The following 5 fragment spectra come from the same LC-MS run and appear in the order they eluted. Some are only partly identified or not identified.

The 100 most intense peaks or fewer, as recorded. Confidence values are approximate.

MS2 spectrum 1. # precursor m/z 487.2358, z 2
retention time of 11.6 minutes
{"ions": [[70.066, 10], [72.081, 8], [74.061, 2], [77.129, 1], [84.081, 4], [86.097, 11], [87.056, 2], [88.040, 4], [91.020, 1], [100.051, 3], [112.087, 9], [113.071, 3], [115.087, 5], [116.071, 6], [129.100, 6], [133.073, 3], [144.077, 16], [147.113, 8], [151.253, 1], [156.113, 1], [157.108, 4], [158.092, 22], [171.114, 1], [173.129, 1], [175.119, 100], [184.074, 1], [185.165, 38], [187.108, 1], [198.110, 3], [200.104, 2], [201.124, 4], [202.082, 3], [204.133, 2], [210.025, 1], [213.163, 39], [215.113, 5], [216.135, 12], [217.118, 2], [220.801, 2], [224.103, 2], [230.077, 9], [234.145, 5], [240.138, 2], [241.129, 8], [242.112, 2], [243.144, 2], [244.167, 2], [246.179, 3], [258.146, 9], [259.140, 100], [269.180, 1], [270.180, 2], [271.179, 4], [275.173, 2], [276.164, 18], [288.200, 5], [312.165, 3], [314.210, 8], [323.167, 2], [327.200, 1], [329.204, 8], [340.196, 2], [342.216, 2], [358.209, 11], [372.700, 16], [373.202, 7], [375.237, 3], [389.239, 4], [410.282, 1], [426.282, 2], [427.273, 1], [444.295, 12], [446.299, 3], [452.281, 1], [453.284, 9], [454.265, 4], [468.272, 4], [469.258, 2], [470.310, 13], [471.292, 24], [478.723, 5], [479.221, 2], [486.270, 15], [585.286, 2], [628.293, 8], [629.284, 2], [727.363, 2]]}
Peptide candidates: no confident match

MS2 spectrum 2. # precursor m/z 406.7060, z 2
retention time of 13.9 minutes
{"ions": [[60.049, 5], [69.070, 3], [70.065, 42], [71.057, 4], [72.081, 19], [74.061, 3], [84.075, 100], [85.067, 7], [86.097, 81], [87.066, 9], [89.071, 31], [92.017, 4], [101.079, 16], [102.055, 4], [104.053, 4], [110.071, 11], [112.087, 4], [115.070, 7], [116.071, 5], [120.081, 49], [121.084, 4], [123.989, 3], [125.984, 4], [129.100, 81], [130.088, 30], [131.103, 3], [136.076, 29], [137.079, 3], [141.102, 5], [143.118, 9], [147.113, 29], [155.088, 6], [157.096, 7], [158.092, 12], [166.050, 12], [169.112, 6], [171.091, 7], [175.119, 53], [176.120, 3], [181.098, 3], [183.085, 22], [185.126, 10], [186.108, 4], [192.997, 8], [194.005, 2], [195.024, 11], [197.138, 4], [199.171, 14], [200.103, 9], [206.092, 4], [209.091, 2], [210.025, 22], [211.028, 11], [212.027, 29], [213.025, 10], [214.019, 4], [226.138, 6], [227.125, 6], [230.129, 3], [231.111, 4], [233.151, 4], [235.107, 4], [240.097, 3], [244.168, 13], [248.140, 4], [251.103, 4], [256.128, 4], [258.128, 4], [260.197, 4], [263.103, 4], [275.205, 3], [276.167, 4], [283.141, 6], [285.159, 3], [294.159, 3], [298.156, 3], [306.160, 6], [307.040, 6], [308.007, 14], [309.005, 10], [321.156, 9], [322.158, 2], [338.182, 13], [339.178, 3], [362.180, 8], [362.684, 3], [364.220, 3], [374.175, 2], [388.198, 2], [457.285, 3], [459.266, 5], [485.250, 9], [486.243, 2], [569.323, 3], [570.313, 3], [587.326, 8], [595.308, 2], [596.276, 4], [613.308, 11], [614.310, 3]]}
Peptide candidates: no confident match

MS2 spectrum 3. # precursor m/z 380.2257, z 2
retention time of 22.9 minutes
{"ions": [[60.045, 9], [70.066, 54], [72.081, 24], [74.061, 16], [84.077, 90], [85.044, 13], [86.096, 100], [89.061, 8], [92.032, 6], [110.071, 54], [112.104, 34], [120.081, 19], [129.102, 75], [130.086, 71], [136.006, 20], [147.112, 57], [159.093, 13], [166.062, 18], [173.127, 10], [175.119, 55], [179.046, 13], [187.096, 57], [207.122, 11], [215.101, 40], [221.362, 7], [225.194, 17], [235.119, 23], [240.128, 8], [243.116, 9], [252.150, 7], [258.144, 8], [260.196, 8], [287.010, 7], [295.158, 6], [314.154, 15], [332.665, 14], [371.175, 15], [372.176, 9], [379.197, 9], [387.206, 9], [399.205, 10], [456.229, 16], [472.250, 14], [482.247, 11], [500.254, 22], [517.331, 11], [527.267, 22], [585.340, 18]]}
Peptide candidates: no confident match

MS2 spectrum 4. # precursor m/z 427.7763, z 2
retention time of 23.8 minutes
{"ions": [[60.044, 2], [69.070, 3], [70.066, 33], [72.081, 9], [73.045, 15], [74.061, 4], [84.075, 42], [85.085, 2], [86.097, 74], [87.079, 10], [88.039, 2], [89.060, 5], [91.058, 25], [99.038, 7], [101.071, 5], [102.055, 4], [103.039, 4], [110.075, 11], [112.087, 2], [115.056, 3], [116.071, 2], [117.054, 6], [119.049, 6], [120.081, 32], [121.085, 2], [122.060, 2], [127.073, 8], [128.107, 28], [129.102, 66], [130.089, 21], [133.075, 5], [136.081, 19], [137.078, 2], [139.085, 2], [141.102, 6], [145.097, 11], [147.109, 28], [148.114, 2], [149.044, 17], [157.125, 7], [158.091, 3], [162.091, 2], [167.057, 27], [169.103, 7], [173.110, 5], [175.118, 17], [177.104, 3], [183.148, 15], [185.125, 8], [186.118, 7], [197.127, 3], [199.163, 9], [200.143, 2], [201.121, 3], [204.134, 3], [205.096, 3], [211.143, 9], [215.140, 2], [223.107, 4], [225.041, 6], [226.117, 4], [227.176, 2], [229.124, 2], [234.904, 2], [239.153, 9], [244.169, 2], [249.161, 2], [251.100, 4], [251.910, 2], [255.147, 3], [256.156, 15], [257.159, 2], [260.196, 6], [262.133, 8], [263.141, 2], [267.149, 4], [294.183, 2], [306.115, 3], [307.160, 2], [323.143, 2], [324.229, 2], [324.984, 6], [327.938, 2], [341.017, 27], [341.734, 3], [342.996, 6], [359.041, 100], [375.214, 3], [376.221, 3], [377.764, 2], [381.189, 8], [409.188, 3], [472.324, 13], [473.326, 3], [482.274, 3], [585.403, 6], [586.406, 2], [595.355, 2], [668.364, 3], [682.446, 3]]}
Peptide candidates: unassigned

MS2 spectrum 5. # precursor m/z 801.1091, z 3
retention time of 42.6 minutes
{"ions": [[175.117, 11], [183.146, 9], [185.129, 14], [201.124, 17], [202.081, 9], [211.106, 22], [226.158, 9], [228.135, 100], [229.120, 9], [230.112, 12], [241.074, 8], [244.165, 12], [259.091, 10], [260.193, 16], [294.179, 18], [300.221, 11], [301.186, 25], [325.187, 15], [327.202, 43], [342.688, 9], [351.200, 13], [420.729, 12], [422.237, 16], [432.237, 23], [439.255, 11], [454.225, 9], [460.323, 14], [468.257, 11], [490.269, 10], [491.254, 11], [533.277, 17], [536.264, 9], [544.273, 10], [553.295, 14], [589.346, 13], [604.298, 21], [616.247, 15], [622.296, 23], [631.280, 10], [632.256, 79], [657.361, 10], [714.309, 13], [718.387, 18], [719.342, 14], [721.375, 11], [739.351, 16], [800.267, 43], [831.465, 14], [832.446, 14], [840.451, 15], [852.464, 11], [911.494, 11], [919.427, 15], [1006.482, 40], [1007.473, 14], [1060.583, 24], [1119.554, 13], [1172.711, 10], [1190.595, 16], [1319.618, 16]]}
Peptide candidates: unknown

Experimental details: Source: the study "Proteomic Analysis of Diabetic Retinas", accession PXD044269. Source organism: Mus musculus. The study asks how diabetes changes the retinal proteome and O-glycoproteome in mice. Retinas from streptozotocin-induced diabetic and vehicle-treated control mice were taken 12 weeks after injection and analysed by global GeLC-MS/MS proteomics, with a separate O-glycan enriched workflow. Sample details: strain: C57BL/6J; material: retina; extract: global proteome (no glycan enrichment). Digestion of the proteins employed trypsin. Instrument | LTQ Orbitrap Velos.